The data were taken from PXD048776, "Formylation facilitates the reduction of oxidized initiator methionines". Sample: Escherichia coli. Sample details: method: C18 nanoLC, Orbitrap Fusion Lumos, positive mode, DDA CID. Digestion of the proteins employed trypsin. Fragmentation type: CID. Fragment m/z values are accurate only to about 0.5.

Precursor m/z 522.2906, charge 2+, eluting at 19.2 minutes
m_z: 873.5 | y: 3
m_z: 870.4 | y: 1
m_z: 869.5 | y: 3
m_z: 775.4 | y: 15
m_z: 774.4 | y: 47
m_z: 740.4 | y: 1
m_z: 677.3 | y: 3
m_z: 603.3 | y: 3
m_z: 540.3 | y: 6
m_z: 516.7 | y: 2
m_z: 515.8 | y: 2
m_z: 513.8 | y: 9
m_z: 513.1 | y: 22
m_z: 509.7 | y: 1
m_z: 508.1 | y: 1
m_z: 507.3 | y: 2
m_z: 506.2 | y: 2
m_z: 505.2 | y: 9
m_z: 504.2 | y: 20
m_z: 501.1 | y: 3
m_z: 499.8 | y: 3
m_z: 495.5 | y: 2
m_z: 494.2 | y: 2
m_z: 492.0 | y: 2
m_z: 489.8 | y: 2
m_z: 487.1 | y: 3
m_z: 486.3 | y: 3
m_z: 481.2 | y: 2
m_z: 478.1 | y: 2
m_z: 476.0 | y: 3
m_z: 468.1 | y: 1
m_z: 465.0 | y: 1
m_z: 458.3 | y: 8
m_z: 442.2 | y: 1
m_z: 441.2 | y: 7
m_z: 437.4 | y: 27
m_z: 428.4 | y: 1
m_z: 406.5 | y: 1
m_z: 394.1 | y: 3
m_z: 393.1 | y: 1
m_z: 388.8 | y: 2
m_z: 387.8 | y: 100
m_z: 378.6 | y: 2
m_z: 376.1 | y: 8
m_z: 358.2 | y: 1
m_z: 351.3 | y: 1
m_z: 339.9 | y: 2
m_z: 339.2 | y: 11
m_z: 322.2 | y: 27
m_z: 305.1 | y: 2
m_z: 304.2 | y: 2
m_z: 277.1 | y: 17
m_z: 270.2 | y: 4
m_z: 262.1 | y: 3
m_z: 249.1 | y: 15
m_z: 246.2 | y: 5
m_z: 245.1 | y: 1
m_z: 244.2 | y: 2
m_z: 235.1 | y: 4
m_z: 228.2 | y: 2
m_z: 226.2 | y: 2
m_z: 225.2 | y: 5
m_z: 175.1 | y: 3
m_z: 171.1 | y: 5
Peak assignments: {"y1": 175.1, "y2": 304.2, "y3": 441.2, "y4": 540.3, "y5": 677.3, "y6": 774.4, "y6²⁺": 387.8, "y7": 873.5, "y7²⁺": 437.4, "b2": 171.1, "b3": 270.2, "b5": 504.2, "b6": 603.3, "b8": 869.5, "b5-H2O": 486.3, "y5²⁺ or a4": 339.2, "parent-H2O²⁺": 513.1, "y3 iso1": 442.2, "y6 iso1": 775.4, "b8 iso1": 870.4}
Candidate sequences:
  AVVPHVHER [0.99]
Chemical formula: C46H74N16O12; Error: -0.5 ppm; Cleavages seen: 7 of 8; Protein match: Cytochrome bo(3) ubiquinol oxidase subunit 1 (cyoB, P0ABJ0); Location: 553-561; Protein's organism: Escherichia coli; Specificity: one end was not made by the enzyme